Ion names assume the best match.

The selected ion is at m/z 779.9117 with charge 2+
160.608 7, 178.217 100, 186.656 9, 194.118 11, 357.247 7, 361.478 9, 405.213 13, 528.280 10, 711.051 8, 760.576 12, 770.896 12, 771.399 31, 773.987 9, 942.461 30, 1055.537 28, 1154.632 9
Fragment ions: {"942.46": "y(7)", "1055.54": "y(8) +L", "528.28": "y(8)++", "1154.63": "y(9) +V", "405.21": "b(3) +QLY", "770.90": "parent-H2O++", "771.40": "parent-NH3++"}
Leading candidate: QLYVLGHEAMK(gg)R, 90%
Mods: a diglycine remnant of ubiquitin on K11 | Formula: C68H111N21O19S | Monoisotopic mass: 1557.8086 Da | Error: +0.2 ppm | Source protein: Ubiquitin-like modifier-activating enzyme 1 (UBA1, P22314) | Protein positions: 58-69 | Taxon: Homo sapiens | Stretches of unproven order: Q1-Y3, G6-R12

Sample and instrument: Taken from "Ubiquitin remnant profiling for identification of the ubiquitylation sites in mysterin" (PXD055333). Taxon: Homo sapiens. Recorded for this sample: strain: HEK293T; material: cells; genotype: mysterin ATPase mutant (K2426A/K2775A) overexpression; extract: K-ε-GG ubiquitin remnant peptide enrichment. The proteins underwent trypsin digestion. Fragment spectra were generated by HCD and measured on Orbitrap Fusion Lumos.